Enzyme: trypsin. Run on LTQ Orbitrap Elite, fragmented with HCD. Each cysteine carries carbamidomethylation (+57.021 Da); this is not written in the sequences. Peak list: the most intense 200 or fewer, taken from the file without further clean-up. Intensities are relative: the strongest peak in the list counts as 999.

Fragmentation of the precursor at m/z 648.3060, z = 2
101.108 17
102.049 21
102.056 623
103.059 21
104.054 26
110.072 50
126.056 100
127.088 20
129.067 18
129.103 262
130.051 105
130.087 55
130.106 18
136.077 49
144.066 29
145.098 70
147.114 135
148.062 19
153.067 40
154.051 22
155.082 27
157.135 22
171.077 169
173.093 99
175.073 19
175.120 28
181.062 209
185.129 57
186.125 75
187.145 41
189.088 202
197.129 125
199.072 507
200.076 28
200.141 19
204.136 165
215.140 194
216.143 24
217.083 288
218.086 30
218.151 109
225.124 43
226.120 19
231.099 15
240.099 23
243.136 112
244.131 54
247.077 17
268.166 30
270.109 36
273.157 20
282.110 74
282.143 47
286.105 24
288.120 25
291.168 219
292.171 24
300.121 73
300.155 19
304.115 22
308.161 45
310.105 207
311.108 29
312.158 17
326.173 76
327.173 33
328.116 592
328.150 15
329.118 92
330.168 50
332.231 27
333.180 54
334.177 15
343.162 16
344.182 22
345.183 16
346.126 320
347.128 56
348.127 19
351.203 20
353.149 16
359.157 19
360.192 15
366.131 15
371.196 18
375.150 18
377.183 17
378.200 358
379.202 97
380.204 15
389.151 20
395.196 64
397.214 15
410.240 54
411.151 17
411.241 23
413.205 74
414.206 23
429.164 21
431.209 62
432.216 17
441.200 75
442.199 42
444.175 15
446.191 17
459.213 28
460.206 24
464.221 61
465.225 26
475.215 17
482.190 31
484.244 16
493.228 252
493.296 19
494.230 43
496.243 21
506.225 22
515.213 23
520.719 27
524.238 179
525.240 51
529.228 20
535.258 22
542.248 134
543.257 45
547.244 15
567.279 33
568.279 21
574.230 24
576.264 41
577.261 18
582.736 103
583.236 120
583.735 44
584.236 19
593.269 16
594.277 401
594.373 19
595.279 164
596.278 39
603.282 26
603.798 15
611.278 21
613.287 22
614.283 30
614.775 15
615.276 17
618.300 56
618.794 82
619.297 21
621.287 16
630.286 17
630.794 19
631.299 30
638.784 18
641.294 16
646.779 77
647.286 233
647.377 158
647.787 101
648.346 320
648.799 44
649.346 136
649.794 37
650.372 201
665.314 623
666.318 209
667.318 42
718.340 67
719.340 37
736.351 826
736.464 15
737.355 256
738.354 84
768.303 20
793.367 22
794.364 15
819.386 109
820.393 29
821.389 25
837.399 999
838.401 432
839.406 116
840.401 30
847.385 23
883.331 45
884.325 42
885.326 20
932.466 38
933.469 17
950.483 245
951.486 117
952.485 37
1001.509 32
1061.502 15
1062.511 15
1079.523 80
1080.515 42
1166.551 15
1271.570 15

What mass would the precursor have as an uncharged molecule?
M = (m/z − 1.00728) × 2 = 1294.597 Da.

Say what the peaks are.
y_1 +K	147.114
y_2 +G	204.136
y_3 +S	291.168
y_4 +S	378.200
y_5 +D	493.228
y_6 +T	594.277
y_7 +A	665.314
y_8 +A	736.351
y_9 +T	837.399
y_10 +L	950.483
y_11 +E	1079.523
y_12 +S	1166.551
b_2 +Q(+0.98)S	217.083
b_3 +E	346.126
b_4 +L	459.213
b_6 +TA	631.299
y_1-H2O	129.103
y_1-NH3	130.087
y_2-H2O	186.125
y_3-H2O	273.157
y_4-H2O	360.192
y_5-H2O	475.215
y_6-H2O	576.264
y_8-H2O	718.340
y_9-H2O	819.386
y_10-H2O	932.466
b_2-H2O	199.072
b_3-H2O	328.116
b_4-H2O	441.200
b_5-H2O	542.248
b_6-H2O	613.287
a_1	102.056
a_2	189.088
int(TA-CO)	145.098
int(TA-H2O)	155.082
int(TA)	173.093
int(SS)	175.073
int(LT-CO)	187.145
int(LT-H2O)	197.129
int(LT)	215.140
int(EL-H2O)	225.124
int(TAA-H2O)	226.120
int(EL)	243.136
int(TAA)	244.131
int(ATD-H2O)	270.109
int(TDS-H2O)	286.105
int(ATD)	288.120
int(TDS)	304.115
int(SEL-H2O)	312.158
int(ELT-H2O)	326.173
int(SEL)	330.168
int(ELT)	344.182
int(AATD)	359.157
int(ATDS)	375.150
Imm-K	101.108
a_1 M+1	103.059
y_1-H2O M+1	130.106
b_2-H2O M+1	200.076
int(LT) M+1	216.143
b_2 M+1	218.086
y_3 M+1	292.171
int(ELT-H2O) M+1	327.173
b_3-H2O M+1	329.118
b_3 M+1	347.128
y_4 M+1	379.202
y_4 M+2	380.204
y_5 M+1	494.230
y_6 M+1	595.279
y_6 M+2	596.278
y_7 M+1	666.318
y_7 M+2	667.318
y_8-H2O M+1	719.340
y_8 M+1	737.355
y_8 M+2	738.354
y_9-H2O M+1	820.393
y_9-H2O M+2	821.389
y_9 M+1	838.401
y_9 M+2	839.406
y_10-H2O M+1	933.469
y_10 M+1	951.486
y_10 M+2	952.485

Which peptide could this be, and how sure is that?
{"Q(+0.98)SELTAATDSSGK": 0.99}

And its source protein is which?
NADH dehydrogenase [ubiquinone] iron-sulfur protein 4, mitochondrial (CAALFM_C101010WA, A0A1D8PCD3), residues 25 to 37.

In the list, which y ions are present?
y1, y2, y3, y4, y5, y6, y7, y8, y9, y10, y11 and y12.

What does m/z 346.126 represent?
The peak at m/z 346.126 is assigned to b_3, which represents the first 3 residues (QSE), charge 1+.

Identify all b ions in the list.
b2, b3, b4 and b6.